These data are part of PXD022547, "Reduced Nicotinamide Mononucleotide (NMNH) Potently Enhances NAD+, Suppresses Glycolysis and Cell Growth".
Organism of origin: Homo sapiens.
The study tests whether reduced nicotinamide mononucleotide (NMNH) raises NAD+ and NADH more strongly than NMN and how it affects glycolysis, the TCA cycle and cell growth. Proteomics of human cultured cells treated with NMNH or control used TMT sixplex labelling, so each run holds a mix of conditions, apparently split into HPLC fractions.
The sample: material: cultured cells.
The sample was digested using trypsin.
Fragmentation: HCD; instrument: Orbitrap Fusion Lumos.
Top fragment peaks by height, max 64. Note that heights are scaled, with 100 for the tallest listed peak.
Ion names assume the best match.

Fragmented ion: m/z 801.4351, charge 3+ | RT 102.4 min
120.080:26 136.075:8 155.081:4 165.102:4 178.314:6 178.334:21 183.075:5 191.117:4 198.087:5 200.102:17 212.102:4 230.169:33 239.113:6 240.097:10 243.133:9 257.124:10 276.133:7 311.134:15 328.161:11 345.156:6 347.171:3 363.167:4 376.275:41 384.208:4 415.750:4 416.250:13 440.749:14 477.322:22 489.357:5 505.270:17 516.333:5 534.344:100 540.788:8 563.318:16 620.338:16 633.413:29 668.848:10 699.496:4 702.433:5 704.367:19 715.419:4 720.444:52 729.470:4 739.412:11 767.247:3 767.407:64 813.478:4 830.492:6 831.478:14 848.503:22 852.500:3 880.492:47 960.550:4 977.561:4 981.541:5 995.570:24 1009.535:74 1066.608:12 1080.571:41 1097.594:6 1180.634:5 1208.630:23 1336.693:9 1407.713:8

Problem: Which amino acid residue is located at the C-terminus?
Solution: Lysine, K.

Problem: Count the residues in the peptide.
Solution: Number of residues: 17.

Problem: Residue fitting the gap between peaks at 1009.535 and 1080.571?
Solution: A difference of 71.036 is observed; it matches alanine (A), residue mass 71.037.

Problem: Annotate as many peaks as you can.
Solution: y1 at 376.275; y2 at 477.322; y3 at 534.344; y4 at 633.413; y5 at 720.444; y6 at 848.503; y7 at 995.570; y8 at 1066.608; b1 at 416.250; b2 at 563.318; b3 at 620.338; b4 at 767.407; b5 at 880.492; b6 at 1009.535; b7 at 1080.571; b8 at 1208.630; b9 at 1336.693; b10 at 1407.713; y3-H2O at 516.333; y5-H2O at 702.433; y6-H2O at 830.492; y6-NH3 at 831.478; y6-H2O^2 at 415.750; y7-H2O at 977.561; a4 at 739.412; a5 at 852.500; a6 at 981.541; a8 at 1180.634; internal AQ at 200.102; internal LE at 243.133; internal QQ at 257.124; internal FQ at 276.133; internal AQQ at 328.161; internal FQS-H2O at 345.156; internal QAF at 347.171; internal FQS at 363.167; imm. F at 120.080; intact tag at 230.169

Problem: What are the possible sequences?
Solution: (tmt)-WFGFLEAQQAFQSVGTK(tmt)
Certainty: 99%

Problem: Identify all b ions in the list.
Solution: b1, b2, b3, b4, b5, b6, b7, b8, b9 and b10.

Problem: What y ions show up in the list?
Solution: y1, y2, y3, y4, y5, y6, y7 and y8.

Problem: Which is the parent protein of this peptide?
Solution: Bifunctional glutamate/proline--tRNA ligase (EPRS1, P07814), residues 150 to 166.